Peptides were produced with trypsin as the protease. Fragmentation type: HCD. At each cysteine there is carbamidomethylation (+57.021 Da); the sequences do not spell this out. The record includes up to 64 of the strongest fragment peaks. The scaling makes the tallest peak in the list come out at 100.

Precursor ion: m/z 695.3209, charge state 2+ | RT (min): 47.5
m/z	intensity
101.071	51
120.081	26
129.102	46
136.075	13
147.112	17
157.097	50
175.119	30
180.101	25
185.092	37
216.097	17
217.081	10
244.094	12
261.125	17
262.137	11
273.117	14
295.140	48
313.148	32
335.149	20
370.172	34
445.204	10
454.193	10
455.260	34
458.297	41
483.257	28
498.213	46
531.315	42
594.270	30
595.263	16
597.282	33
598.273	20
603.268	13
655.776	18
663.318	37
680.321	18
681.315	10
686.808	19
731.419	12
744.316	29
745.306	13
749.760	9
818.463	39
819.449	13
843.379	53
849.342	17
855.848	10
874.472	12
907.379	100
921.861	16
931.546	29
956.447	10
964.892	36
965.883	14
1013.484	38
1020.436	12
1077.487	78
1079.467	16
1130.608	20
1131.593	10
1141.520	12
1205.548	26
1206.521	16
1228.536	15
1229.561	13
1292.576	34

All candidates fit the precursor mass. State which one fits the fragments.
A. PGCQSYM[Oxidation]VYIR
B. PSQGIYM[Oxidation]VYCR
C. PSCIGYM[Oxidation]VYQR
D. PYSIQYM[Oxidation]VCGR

B
Tally of matched b and y ions: 2 for A, 14 for B, 5 for C and 3 for D.

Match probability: 99%
Peak labels: {"175.12": "y1", "335.15": "y2", "498.21": "y3", "597.28": "y4", "744.32": "y5", "907.38": "y6", "454.19": "y6^2", "1077.49": "y8", "1205.55": "y9", "1292.58": "y10", "185.09": "b2", "313.15": "b3", "370.17": "b4", "483.26": "b5", "680.32": "y5-CH4SO", "843.38": "y6-CH4SO", "1013.48": "y8-CH4SO", "295.14": "b3-H2O", "157.10": "a2", "455.26": "a5", "663.32": "precursor-CH4SO^2", "686.81": "precursor-NH3^2", "216.10": "internal-SQ", "273.12": "internal-SQG", "101.07": "imm Q", "136.08": "imm Y"}